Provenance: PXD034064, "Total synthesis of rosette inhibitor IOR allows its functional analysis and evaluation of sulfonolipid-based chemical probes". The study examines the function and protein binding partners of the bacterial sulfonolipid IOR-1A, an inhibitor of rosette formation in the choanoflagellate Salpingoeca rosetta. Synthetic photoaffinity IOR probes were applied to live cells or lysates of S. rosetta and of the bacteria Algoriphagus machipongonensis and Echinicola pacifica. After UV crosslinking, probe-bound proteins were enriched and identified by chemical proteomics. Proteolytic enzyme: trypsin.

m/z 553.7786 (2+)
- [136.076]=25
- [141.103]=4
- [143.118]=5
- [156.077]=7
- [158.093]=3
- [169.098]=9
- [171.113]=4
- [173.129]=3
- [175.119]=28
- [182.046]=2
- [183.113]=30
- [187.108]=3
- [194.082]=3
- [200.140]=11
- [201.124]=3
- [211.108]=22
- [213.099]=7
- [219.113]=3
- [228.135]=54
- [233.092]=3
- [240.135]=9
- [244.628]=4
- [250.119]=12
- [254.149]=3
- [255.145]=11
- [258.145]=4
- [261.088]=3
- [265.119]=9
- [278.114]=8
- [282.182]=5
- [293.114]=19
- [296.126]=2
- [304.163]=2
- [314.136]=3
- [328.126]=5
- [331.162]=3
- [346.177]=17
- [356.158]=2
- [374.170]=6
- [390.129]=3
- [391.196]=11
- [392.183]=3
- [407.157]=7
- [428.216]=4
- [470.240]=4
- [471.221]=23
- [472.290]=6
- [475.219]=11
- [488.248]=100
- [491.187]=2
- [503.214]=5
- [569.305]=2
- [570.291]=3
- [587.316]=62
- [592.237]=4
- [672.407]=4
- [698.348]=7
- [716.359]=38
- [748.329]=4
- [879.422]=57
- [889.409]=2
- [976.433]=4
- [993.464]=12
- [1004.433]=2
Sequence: LNYEVPSER (99%)
Precursor mass error: +2.0 ppm
Matched intensity: 74%
Cleavages seen: 8 of 8
Fragment assignments: 488.248 y4 | 587.316 y5 | 879.422 y7 | 228.135 b2 | 716.359 b6 | 175.119 y1 | 136.076 immonium Y | 471.221 y4-NH3 | 211.108 b2-NH3 | 293.114 int(YE) | 250.119 int(NY-CO) | 993.464 y8 | 391.196 b3 | 200.140 a2 | 265.119 int(YE-CO) | 278.114 int(NY) | 407.157 int(NYE) | 698.348 b6-H2O | 374.170 b3-NH3 | 503.214 b4-NH3 | 976.433 y8-NH3 | 244.628 y4^2 | 470.240 y4-H2O | 314.136 int(PSE) | 392.183 int(YEV) | 570.291 y5-NH3 | 158.093 y1-NH3 | 304.163 y2 | 296.126 int(PSE-H2O) | 569.305 y5-H2O